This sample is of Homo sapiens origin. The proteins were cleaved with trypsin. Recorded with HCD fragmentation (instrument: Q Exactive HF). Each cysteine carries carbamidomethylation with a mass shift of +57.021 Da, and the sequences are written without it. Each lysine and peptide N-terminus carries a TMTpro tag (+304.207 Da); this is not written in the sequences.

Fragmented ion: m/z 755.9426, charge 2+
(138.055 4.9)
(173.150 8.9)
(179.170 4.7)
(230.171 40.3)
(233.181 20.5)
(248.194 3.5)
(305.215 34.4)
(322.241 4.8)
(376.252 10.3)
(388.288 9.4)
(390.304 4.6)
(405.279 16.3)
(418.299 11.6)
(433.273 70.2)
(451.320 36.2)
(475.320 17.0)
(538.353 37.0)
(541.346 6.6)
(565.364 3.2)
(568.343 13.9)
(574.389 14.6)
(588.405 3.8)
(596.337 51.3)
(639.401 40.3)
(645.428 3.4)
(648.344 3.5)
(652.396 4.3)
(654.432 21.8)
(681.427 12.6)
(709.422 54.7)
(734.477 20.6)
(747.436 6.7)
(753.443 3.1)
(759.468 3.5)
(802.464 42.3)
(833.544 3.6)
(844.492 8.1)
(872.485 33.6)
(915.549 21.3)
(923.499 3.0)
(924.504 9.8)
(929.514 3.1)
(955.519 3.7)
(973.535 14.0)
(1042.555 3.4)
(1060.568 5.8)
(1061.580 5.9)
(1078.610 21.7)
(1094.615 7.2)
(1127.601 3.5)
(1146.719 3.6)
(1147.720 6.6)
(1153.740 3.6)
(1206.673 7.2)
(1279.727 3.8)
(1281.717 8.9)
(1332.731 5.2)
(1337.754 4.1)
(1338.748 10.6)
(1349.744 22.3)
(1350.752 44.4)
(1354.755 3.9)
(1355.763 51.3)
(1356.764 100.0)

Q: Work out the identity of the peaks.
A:
| m/z | ion |
|---|---|
| 305.215 | cleaved tag |
| 405.279 | a1 |
| 433.273 | b1 |
| 451.320 | y1 |
| 538.353 | y2 |
| 568.343 | a2 |
| 596.337 | b2 |
| 639.401 | y3 |
| 681.427 | a3 |
| 709.422 | b3 |
| 747.436 | prec-NH3++ |
| 802.464 | y4 |
| 844.492 | a4 |
| 872.485 | b4 |
| 915.549 | y5 |
| 955.519 | b5-H2O |
| 973.535 | b5 |
| 1042.555 | b6-H2O |
| 1060.568 | b6 |
| 1061.580 | y6-NH3 |
| 1078.610 | y6 |

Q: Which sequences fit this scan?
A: QYLYTSK
Conf.: high
Alternative assignments: none

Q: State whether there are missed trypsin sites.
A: Missed cleavages: none.